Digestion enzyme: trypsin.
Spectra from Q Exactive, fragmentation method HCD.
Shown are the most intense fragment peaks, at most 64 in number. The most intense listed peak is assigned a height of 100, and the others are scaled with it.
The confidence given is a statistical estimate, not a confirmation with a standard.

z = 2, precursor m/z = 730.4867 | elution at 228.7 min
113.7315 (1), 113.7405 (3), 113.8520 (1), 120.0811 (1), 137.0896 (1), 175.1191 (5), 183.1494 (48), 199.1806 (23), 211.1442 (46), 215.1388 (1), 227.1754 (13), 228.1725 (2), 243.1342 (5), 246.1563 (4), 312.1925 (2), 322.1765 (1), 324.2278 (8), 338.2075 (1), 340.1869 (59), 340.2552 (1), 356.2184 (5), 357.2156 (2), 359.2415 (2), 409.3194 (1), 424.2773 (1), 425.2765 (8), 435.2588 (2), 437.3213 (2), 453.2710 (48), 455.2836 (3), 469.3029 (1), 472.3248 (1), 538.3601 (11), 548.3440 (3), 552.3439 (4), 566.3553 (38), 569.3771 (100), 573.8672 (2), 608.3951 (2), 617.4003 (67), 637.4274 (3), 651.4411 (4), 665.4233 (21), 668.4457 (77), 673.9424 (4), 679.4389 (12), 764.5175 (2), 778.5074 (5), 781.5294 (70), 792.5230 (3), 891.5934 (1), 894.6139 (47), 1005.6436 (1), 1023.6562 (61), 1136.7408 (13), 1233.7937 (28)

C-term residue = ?
Arginine, written R.

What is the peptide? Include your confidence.
  LLPLELLVPLIAR: 0.99

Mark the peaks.
175.1191 (y1), 183.1494 (int. LP-CO), 199.1806 (a2), 211.1442 (int. LP), 215.1388 (int. LE-CO), 227.1754 (b2), 243.1342 (int. LE), 246.1563 (y2), 322.1765 (int. PLE-H2O), 324.2278 (b3), 338.2075 (int. LEL-H2O), 340.1869 (int. PLE), 356.2184 (int. LEL), 359.2415 (y3), 453.2710 (int. LPLE), 455.2836 (int. ELLV), 469.3029 (int. LELL), 472.3248 (y4), 538.3601 (a5), 548.3440 (b5-H2O), 566.3553 (b5), 569.3771 (y5), 608.3951 (y11-H2O^2+), 617.4003 (y11^2+), 651.4411 (a6), 665.4233 (y12-NH3^2+), 668.4457 (y6), 673.9424 (y12^2+), 679.4389 (b6), 781.5294 (y7), 792.5230 (b7), 891.5934 (b8), 894.6139 (y8), 1005.6436 (y9-H2O), 1023.6562 (y9), 1136.7408 (y10), 1233.7937 (y11)

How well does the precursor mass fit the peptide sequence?
theoretical_mz=730.4842; error=+3.5 ppm.

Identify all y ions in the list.
y1, y2, y3, y4, y5, y6, y7, y8, y9, y10, y11 and y12.

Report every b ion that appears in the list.
b2, b3, b5, b6, b7 and b8.

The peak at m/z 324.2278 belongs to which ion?
At m/z 324.2278: b3, corresponding to the first 3 residues (LLP), charge 1+.